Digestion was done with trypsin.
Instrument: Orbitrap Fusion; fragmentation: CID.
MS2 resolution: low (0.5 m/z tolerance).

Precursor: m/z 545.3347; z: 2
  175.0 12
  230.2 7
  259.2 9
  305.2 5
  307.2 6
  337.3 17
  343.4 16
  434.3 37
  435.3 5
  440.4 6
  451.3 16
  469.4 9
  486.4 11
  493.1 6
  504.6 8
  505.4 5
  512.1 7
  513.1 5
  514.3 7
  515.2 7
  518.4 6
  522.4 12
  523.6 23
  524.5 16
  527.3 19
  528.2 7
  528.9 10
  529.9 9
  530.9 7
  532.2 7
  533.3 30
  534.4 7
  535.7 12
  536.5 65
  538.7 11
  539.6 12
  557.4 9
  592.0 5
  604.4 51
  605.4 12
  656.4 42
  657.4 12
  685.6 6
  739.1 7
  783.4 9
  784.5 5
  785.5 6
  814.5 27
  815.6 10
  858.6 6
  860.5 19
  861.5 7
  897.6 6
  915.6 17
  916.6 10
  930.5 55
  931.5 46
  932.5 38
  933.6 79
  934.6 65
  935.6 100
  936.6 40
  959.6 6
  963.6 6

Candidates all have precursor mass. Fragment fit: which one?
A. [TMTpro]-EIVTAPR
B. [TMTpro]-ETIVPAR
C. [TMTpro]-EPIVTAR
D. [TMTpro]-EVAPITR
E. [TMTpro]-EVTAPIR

Chosen: D ([TMTpro]-EVAPITR).

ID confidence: confident
Peak assignments: 536.5 = precursor-H2O²⁺, 604.4 = b3, 656.4 = y6, 434.3 = b1, 533.3 = b2, 814.5 = b5, 915.6 = b6, 605.4 = b3+i, 657.4 = y6+i, 175.0 = y1, 486.4 = y4, 916.6 = b6+i, 815.6 = b5+i, 469.4 = y4-NH3, 557.4 = y5, 259.2 = y2-NH3, 534.4 = b2+i, 897.6 = b6-H2O, 435.3 = b1+i